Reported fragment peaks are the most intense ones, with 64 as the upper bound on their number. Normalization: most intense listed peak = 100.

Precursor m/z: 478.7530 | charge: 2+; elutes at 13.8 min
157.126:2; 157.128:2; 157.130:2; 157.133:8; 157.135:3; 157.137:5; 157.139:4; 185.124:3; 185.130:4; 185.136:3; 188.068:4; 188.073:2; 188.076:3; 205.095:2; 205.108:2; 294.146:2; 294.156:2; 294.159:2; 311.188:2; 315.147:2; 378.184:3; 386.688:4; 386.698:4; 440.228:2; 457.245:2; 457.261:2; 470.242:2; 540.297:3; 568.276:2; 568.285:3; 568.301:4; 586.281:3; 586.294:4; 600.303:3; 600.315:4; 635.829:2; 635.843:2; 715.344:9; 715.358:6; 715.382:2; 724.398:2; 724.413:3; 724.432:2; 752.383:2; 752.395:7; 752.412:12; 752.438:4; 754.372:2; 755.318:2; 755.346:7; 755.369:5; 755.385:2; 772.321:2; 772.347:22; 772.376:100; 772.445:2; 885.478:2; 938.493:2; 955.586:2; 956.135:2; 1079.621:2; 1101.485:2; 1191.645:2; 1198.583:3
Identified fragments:
205.095 y1 +W
715.358 y5
772.376 y6 +G
386.688 y6^2
885.478 y7 +I
185.130 b2 +AI
752.412 b7
315.147 y2-H2O
600.303 y4-H2O
754.372 y6-H2O
755.346 y6-NH3
378.184 y6-NH3^2
157.133 a2
724.413 a7
470.242 precursor-NH3^2
311.188 int GPR
440.228 int GPRE
Candidate peptides:
#1 AIGPREQW - 98%
Elemental formula: C43H65N13O12 | Precursor mass error: +4.1 ppm | Share of listed intensity explained: 51% | Backbone bonds with an ion: 4 of 7 | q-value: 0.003 | Protein's organism: Homo sapiens

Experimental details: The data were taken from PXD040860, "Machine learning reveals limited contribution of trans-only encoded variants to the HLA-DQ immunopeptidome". Sample from Homo sapiens. Sample details: run type: fraction series; strain: IHW09063; material: HLA-homozygous B lymphoblastoid cells; medium: RPMI with 15% fetal bovine serum and sodium pyruvate; extract: HLA-DQ-bound peptides (SPVL3 antibody affinity eluate); fraction: RP-HPLC fraction 19. These are peptides measured without any protease digest. Measurements were performed with TripleTOF 5600 as the instrument.